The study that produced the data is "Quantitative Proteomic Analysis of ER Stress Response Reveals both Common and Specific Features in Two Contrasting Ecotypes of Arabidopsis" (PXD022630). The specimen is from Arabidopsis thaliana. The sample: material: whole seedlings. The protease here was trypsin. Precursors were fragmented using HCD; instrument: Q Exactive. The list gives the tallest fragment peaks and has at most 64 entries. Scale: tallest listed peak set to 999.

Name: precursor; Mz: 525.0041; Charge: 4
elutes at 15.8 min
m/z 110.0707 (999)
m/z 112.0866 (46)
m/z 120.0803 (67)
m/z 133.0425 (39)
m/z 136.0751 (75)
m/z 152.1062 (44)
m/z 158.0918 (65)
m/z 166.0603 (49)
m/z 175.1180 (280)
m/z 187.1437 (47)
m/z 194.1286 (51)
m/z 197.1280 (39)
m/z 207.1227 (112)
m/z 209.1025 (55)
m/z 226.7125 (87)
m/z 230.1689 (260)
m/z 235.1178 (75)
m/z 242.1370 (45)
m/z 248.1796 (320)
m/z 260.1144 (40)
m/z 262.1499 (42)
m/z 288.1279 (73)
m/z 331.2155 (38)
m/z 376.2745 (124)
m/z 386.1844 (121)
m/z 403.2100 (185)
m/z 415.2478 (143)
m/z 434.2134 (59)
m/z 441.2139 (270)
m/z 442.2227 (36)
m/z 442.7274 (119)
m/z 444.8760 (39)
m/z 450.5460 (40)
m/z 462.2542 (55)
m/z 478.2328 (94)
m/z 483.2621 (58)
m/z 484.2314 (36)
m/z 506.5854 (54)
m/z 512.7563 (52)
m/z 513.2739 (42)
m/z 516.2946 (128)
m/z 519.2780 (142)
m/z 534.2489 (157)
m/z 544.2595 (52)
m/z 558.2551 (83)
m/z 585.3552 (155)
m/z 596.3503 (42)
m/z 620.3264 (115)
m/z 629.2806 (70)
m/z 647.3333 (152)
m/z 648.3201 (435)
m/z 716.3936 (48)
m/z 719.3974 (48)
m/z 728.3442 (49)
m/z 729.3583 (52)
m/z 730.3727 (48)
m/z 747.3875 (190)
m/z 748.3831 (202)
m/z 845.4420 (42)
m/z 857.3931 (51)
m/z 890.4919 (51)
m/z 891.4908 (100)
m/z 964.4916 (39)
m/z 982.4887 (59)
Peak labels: imm. H = 110.0707 | imm. R-NH3 = 112.0866 | imm. C(cam) = 133.0425 | y1-NH3 = 158.0918 | y1 = 175.1180 | internal PH-CO = 207.1227 | internal HA = 209.1025 | cleaved tag = 230.1689 | internal PH = 235.1178 | b1 = 331.2155 | y3-NH3 = 386.1844 | y3 = 403.2100 | y7-H2O++ = 434.2134 | b6++ = 442.7274 | b10+++ = 450.5460 | b2 = 462.2542 | b11+++ = 484.2314 | b3 = 519.2780 | y4 = 534.2489 | b8++ = 558.2551 | a4 = 620.3264 | y5 = 647.3333 | b4 = 648.3201 | a5 = 719.3974 | y6-H2O = 730.3727 | b5 = 747.3875 | y6 = 748.3831 | y8-H2O = 964.4916 | y8 = 982.4887
Proposed peptide: (+229.16)-TMGEVHAC(+57.02)PHTLMPMR
Confidence: very strong
Molecular formula: C85[13C]4H146N25[15N]O24S4 | Precursor mass error: -5.6 ppm | Share of listed intensity explained: 61% | Bond coverage: 12 of 15 | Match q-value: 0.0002 | Source protein: 12-oxophytodienoate reductase 1 (OPR1, Q8LAH7) | Order not fixed by the main ion series: A7-C8, P9-H10, P14-M15